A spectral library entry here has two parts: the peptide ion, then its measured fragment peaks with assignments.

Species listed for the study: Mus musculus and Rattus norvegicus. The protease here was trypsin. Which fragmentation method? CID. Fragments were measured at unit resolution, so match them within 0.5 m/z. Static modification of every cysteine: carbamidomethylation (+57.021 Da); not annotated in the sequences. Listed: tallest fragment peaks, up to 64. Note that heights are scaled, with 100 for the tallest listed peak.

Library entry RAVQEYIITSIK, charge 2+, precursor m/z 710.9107
mz 266.10; int 11
mz 294.13; int 11
mz 347.14; int 13; ann y3
mz 349.06; int 12
mz 360.24; int 9
mz 394.24; int 13
mz 422.23; int 12
mz 430.58; int 12
mz 438.20; int 12; ann b4-NH3
mz 448.26; int 35; ann y4
mz 466.30; int 27
mz 487.40; int 11
mz 517.04; int 9
mz 528.76; int 12
mz 530.20; int 19
mz 537.19; int 17
mz 547.21; int 22
mz 561.34; int 19; ann y5
mz 563.53; int 10
mz 565.22; int 45
mz 572.23; int 14
mz 580.96; int 59
mz 581.90; int 13
mz 583.29; int 41
mz 584.26; int 25; ann b5
mz 589.61; int 9
mz 614.39; int 11
mz 645.03; int 26
mz 646.01; int 18
mz 661.28; int 14
mz 666.33; int 13
mz 669.46; int 12
mz 670.47; int 23
mz 674.48; int 11; ann y6
mz 675.44; int 22
mz 678.47; int 13
mz 679.86; int 22
mz 683.69; int 20
mz 684.48; int 41
mz 747.34; int 51; ann b6
mz 775.39; int 20
mz 786.64; int 12
mz 832.52; int 15
mz 837.63; int 13; ann y7
mz 860.39; int 100; ann b7
mz 861.41; int 15; ann b7 M+1
mz 922.42; int 25
mz 923.55; int 9
mz 945.52; int 21; ann a8
mz 973.61; int 59; ann b8
mz 974.58; int 11; ann b8 M+1
mz 1030.64; int 9
mz 1050.54; int 13
mz 1056.53; int 11; ann b9-H2O
mz 1074.58; int 21; ann b9
mz 1126.56; int 15
mz 1127.58; int 10
mz 1143.61; int 27; ann b10-H2O
mz 1161.57; int 43; ann b10
mz 1162.61; int 11; ann b10 M+1
mz 1178.62; int 30
mz 1179.55; int 18
mz 1246.67; int 15; ann y11-H2O or a11
mz 1274.70; int 38; ann b11
Chance of being right: 99%

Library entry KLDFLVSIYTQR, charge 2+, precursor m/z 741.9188
mz 339.19; int 5; ann b3-H2O
mz 357.28; int 9; ann b3
mz 376.16; int 6
mz 387.22; int 4; ann y3-NH3
mz 404.18; int 6; ann y3
mz 475.25; int 4
mz 500.35; int 3
mz 504.26; int 4; ann b4
mz 567.31; int 30; ann y4
mz 571.46; int 4
mz 588.31; int 4
mz 589.40; int 11; ann a5
mz 591.52; int 3
mz 599.33; int 4; ann b5-H2O
mz 617.39; int 14; ann b5
mz 654.56; int 5
mz 663.33; int 6; ann y5-NH3
mz 669.21; int 3
mz 671.41; int 4
mz 680.44; int 19; ann y5
mz 683.52; int 4
mz 686.30; int 5
mz 687.42; int 7
mz 688.44; int 11; ann a6
mz 696.42; int 4
mz 698.47; int 4; ann b6-H2O
mz 710.48; int 4
mz 714.66; int 6
mz 716.49; int 25; ann b6
mz 717.53; int 4; ann b6 M+1
mz 760.71; int 4
mz 767.44; int 100; ann y6
mz 768.39; int 13; ann y6 M+1
mz 772.72; int 3
mz 775.50; int 4; ann a7
mz 785.41; int 4; ann b7-H2O
mz 803.58; int 5; ann b7
mz 814.50; int 7
mz 815.53; int 5
mz 816.69; int 3
mz 829.13; int 4
mz 848.67; int 4
mz 858.95; int 3
mz 866.49; int 95; ann y7
mz 867.51; int 10; ann y7 M+1
mz 872.42; int 5
mz 881.32; int 3
mz 890.51; int 6
mz 916.61; int 12; ann b8
mz 962.59; int 5; ann y8-NH3
mz 979.57; int 37; ann y8
mz 980.57; int 7; ann y8 M+1
mz 1003.82; int 6
mz 1018.55; int 6
mz 1019.60; int 13
mz 1020.59; int 4
mz 1079.62; int 4; ann b9
mz 1126.64; int 34; ann y9
mz 1127.66; int 8; ann y9 M+1
mz 1182.72; int 4
mz 1241.70; int 40; ann y10
mz 1242.70; int 7; ann y10 M+1
mz 1354.79; int 18; ann y11
mz 1355.82; int 4; ann y11 M+1
Chance of being right: 99%

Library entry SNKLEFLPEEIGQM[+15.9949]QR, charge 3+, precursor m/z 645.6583
mz 341.22; int 9
mz 374.61; int 7; ann y6²⁺
mz 450.17; int 12; ann y3
mz 469.07; int 12
mz 475.28; int 8
mz 518.33; int 7
mz 522.61; int 13
mz 543.51; int 23
mz 552.24; int 100; ann y9²⁺
mz 554.57; int 8
mz 569.25; int 13
mz 571.28; int 75
mz 572.40; int 12
mz 578.05; int 22; ann y4
mz 580.31; int 8
mz 581.31; int 9
mz 586.64; int 13
mz 594.35; int 16; ann b10²⁺
mz 600.42; int 10
mz 601.33; int 17
mz 602.40; int 9
mz 605.34; int 9
mz 608.85; int 15; ann y10²⁺
mz 610.22; int 18
mz 611.58; int 9
mz 612.32; int 16
mz 613.46; int 10
mz 615.51; int 12
mz 616.49; int 8
mz 617.32; int 12
mz 618.31; int 23
mz 619.24; int 13
mz 673.03; int 7
mz 679.26; int 10; ann b12²⁺
mz 693.32; int 9
mz 699.55; int 15
mz 719.46; int 15; ann b6
mz 723.97; int 11
mz 727.68; int 12
mz 728.40; int 10
mz 730.20; int 7; ann y6-H2O
mz 731.08; int 9
mz 731.98; int 8
mz 734.98; int 12
mz 745.35; int 13
mz 748.24; int 23; ann y6
mz 751.51; int 8
mz 752.62; int 37
mz 753.68; int 18
mz 773.51; int 8
mz 777.38; int 10
mz 784.24; int 10
mz 788.27; int 8
mz 791.72; int 24
mz 798.60; int 8
mz 816.75; int 13; ann b14²⁺
mz 832.38; int 64; ann b7
mz 877.43; int 8; ann y7
mz 880.80; int 11; ann b15²⁺
mz 897.33; int 11
mz 931.55; int 7
mz 1044.42; int 8
mz 1103.47; int 9; ann y9
mz 1187.56; int 13; ann b10
Chance of being right: 99%